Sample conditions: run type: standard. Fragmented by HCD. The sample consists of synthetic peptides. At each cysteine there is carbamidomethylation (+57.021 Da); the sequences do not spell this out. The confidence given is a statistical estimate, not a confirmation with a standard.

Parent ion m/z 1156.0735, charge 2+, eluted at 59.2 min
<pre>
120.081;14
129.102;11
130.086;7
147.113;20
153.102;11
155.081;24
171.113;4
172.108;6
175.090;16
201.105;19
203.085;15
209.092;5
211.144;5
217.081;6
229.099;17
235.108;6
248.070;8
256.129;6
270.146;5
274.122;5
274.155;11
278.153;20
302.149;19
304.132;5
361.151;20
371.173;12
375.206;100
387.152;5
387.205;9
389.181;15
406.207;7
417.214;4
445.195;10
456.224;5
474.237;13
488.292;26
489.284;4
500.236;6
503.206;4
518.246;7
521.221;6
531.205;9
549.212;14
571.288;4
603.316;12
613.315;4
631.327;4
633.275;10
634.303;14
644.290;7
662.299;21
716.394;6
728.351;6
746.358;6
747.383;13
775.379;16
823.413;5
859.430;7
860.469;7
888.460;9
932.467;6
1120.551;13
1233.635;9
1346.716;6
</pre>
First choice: MATPGFSCLLLSTSEIDLPMK - 99%
Molecular formula: C101H167N23O32S3; Precursor mass error: +0.6 ppm; Intensity explained: 57%; Bonds covered: 12 of 20; Precursor neutral mass: 2310.132 Da; Residues whose order the peaks leave open: M1-A2, P4-L9, S12-T13, S14-E15
Matched peaks: 375.206 -> y3+, 488.292 -> y4+, 662.299 -> int(PGFSCL), 361.151 -> int(SCL), 278.153 -> y2+, 147.113 -> y1+, 302.149 -> int(PGF), 175.090 -> a2+, 203.085 -> b2+, 389.181 -> int(PGFS), 120.081 -> imm. F, 549.212 -> int(PGFSC), 1120.551 -> y10+, 474.237 -> int(SCLL), 603.316 -> y5+, 129.102 -> y1-H2O+, 445.195 -> int(SEID), 1233.635 -> y11+, 387.205 -> int(CLL), 130.086 -> y1-NH3+, 932.467 -> y8+, 256.129 -> int(TPG), 1346.716 -> y12+, 716.394 -> y6+, 304.132 -> b3+, 270.146 -> int(ATP)